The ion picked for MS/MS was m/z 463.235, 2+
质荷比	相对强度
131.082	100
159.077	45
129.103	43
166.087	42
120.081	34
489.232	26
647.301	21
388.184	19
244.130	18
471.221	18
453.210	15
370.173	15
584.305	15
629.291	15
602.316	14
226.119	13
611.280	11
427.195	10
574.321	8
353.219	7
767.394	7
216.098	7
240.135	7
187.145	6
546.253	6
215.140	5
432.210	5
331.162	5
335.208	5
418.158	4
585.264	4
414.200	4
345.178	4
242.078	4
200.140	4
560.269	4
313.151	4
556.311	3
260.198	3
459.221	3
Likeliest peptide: SAGSDKTIF (firm)
PTMs: none; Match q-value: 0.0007; Protein: WD_REPEATS_REGION domain-containing protein (snrp-40.2, O02097); Taxon: Caenorhabditis elegans; Neutral mass: 924.455 Da
Labelled peaks: 166.087 y1; 767.394 y7; 159.077 b2; 216.098 b3; 418.158 b5; 546.253 b6; 647.301 b7; 629.291 b7-H2O; 131.082 a2; 187.145 internal-TI-CO; 215.140 internal-TI; 244.130 internal-DK; 313.151 internal-SDK-H2O; 331.162 internal-SDK; 345.178 internal-DKT; 388.184 internal-GSDK; 432.210 internal-SDKT; 120.081 immonium F

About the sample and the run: The origin of the sample is Caenorhabditis elegans. Conditions of this sample: strain: syp-4::ha(ie29); gfp::cosa-1(meIs8); genotype: HA-tagged SYP-4, GFP-tagged COSA-1; material: meiotic nuclei from germline; time: young adult (48 hours after L1); medium: peptone-enriched nematode growth medium with E. coli OP50; treatment: bait: anti-HA antibody (SYP-4::HA); extract: anti-HA immunoprecipitation, in-gel digestion. Enzyme used for proteolysis: chymotrypsin.